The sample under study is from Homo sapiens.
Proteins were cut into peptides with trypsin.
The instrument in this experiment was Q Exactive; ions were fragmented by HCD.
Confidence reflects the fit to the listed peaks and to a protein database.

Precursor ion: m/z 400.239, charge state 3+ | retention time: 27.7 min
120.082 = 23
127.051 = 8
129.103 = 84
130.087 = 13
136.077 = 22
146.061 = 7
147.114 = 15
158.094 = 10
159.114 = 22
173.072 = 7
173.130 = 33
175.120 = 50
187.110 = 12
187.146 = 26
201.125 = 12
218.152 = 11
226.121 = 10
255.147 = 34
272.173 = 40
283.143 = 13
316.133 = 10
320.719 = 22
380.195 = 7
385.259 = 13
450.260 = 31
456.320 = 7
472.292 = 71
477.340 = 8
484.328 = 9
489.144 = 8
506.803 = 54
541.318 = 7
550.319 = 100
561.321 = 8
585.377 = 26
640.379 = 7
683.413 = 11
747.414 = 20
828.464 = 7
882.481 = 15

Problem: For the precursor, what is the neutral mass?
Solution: Subtract 1.00728 from the m/z and multiply the result by 3: 1197.695 Da.

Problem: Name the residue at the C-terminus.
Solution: Arginine, i.e. R.

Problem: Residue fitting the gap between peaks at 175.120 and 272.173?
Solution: The difference is 97.053, which corresponds to proline (P), residue mass 97.053.

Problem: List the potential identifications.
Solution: VSLGSDRLVPR
Estimated probability: 0.99
Could also be: nothing close

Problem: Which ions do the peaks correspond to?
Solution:
| m/z | ion |
|---|---|
| 175.12 | y1 |
| 272.17 | y2 |
| 484.33 | y4 |
| 320.72 | y5^2+ |
| 450.26 | y8^2+ |
| 506.80 | y9^2+ |
| 550.32 | y10^2+ |
| 187.11 | b2 |
| 828.46 | b8 |
| 158.09 | y1-NH3 |
| 255.15 | y2-NH3 |
| 882.48 | y8-NH3 |
| 541.32 | y10-H2O^2+ |
| 159.11 | a2 |
| 173.13 | int SL-CO |
| 201.13 | int SL |

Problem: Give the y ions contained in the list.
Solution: y1, y2, y4, y5, y8, y9 and y10.

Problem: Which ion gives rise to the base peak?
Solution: Peak at m/z 550.319, assigned y10^2+: the last 10 residues (SLGSDRLVPR), charge 2+.

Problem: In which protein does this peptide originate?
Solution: Protein SLX4IP (SLX4IP, Q5VYV7), residues 311 to 321.